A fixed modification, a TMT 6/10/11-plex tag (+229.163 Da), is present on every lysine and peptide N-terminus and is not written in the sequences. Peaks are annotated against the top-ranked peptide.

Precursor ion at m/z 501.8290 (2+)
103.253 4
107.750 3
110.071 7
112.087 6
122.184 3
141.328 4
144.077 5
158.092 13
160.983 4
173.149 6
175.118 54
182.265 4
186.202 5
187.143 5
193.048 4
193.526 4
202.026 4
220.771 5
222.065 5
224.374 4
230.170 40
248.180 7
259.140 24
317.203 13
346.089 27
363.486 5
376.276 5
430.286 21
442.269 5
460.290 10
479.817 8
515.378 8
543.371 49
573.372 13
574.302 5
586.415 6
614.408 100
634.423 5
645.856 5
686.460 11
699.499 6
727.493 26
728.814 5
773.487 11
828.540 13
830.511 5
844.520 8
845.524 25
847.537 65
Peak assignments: y1 +R 175.118; y4 +AIT 460.290; y5 +L 573.372; y6 +L 686.460; b1 +S 317.203; b2 +L 430.286; b3 +L 543.371; b4 +A 614.408; b5 +I 727.493; b6 +T 828.540; y1-NH3 158.092; y2-NH3 259.140; a3 515.378; a4 586.415; a5 699.499; imm. R-NH3 112.087; tag ion 230.170
Peptide matches:
- SLLAITR (confidence 99%)
Modifications: only the fixed ones; Chemical formula: C42[13C]4H84N11[15N]O12; Calculated mass: 1001.6436 Da; Precursor error: -0.2 ppm; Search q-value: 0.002; From protein: Autophagy-related protein 13 (ATG13, A0A8C0YX87); Taxon: Canis lupus

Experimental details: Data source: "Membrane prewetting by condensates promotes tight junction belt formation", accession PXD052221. Species of origin: Canis lupus familiaris. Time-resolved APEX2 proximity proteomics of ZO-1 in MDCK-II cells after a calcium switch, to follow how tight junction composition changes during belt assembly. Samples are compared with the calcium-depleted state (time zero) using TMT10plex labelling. Recorded for this sample: strain: MDCK-II. The peptides come from proteins digested with trypsin. The experiment used Orbitrap Fusion Lumos as its mass spectrometer.